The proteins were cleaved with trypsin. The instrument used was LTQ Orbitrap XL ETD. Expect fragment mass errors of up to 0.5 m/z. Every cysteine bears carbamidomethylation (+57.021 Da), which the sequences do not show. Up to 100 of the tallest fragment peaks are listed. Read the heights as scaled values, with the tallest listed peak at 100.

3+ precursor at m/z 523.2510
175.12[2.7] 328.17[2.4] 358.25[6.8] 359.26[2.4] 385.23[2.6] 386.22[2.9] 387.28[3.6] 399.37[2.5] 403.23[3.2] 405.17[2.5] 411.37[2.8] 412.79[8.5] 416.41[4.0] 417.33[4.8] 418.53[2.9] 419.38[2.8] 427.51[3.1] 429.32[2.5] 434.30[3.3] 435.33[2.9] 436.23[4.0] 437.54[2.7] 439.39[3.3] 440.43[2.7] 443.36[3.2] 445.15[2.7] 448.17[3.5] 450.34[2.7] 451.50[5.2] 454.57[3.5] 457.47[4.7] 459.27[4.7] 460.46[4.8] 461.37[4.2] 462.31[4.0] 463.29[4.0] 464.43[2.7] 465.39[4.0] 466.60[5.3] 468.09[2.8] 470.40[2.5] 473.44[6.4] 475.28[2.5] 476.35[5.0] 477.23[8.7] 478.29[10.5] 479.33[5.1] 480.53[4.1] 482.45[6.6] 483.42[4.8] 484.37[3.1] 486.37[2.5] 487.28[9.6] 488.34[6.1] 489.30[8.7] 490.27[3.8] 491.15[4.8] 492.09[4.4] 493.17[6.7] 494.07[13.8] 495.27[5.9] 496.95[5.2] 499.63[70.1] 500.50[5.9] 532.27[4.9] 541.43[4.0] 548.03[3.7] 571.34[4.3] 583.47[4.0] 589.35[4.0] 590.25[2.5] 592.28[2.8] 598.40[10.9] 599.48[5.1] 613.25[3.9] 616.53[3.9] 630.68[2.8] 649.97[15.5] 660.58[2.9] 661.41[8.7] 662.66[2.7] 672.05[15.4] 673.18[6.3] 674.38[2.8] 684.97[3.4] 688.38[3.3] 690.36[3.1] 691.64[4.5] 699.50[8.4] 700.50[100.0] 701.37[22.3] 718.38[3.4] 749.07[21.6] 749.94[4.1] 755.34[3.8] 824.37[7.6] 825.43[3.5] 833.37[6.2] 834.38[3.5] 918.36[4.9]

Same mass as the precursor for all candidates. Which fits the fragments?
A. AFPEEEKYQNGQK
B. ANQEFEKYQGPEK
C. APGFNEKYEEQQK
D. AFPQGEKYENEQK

C fits best. Series b and y, matched ions: 3 for A, 6 for B, 15 for C and 3 for D.

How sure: 99%
Annotation: 700.50 = y11++, 499.63 = y12+++, 749.07 = y12++, 672.05 = y10++, 598.40 = y9++ or b6-H2O+, 487.28 = b5+, 661.41 = y5+, 477.23 = y7++, 412.79 = y6++, 824.37 = y6+, 825.43 = y6+ M+1, 403.23 = y3+